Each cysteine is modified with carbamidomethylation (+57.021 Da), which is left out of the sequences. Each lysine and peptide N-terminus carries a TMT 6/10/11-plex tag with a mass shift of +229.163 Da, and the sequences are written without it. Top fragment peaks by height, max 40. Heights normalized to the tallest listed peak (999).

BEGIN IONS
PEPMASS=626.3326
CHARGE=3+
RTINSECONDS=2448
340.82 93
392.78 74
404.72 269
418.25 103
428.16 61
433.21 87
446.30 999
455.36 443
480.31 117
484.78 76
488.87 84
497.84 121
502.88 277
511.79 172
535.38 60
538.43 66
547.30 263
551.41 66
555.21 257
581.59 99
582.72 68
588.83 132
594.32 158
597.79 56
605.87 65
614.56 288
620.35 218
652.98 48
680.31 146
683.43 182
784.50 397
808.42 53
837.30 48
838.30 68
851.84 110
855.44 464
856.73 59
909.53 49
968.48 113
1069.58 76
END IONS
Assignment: LHAEQTLATQHNER [0.99]
Mods: only the fixed ones
Cleavages seen: 11 of 13
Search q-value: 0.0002
Species: Paratrimastix pyriformis
Residues whose order the peaks leave open: L1-H2, N12-E13
Assignments: b4 2+ 340.82; y6 2+ 392.78; b5 2+ 404.72; y3 418.25; y7 2+ 428.16; b6 2+ 455.36; b2 480.31; y8 2+ 484.78; b7-H2O 2+ 502.88; b7 2+ 511.79; y9 2+ 535.38; b8 2+ 547.30; b3 551.41; y4 555.21; b9-H2O 2+ 588.83; b9 2+ 597.79; precursor-H2O 3+ 620.35; b10-H2O 2+ 652.98; b4 680.31; y5 683.43; y6 784.50; b5 808.42; y7-NH3 838.30; b13 2+ 851.84; y7 855.44; b6 909.53; y8 968.48; y9 1069.58

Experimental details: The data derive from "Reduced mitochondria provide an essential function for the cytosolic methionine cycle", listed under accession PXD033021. The sample under study is from Paratrimastix pyriformis. Conditions of this sample: material: cells; tmt channels: differential centrifugation subcellular fractions (LOPIT). Enzymatic digestion was performed using trypsin. The measurements used Orbitrap Fusion as the mass spectrometer and CID for fragmentation. Fragment tolerance: 0.5 m/z.